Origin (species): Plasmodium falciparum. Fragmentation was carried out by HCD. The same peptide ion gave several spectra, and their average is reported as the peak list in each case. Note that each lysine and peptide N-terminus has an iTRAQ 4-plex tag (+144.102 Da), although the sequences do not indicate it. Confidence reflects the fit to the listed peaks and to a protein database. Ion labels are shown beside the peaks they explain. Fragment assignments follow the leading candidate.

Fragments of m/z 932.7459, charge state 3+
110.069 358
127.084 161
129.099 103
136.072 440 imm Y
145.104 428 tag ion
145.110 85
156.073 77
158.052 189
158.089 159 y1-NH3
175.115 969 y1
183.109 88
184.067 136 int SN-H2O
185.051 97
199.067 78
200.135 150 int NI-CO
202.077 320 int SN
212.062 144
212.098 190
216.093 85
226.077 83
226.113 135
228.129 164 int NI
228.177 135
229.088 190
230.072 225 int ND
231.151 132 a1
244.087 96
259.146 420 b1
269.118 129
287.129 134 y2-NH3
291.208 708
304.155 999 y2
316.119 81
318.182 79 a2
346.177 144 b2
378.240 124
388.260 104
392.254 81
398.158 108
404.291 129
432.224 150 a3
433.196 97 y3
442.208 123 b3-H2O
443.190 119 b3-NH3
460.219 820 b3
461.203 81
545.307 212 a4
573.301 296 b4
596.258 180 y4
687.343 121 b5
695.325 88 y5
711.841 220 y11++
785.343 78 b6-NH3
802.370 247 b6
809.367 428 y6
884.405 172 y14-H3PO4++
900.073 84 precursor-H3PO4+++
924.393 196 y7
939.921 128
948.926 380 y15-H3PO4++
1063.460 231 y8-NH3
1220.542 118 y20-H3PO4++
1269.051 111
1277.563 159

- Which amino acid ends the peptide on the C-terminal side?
  Arginine, written R.

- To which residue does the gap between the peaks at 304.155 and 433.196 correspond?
  A gap of 129.041 fits glutamate (E), residue mass 129.043.

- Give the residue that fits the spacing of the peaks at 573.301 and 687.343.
  Spacing 114.042 -> asparagine (N), residue mass 114.043.

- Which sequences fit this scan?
  NSNINDEFS(ph)ETQLRDNVYEER, good or NSNINDEFSET(ph)QLRDNVYEER, speculative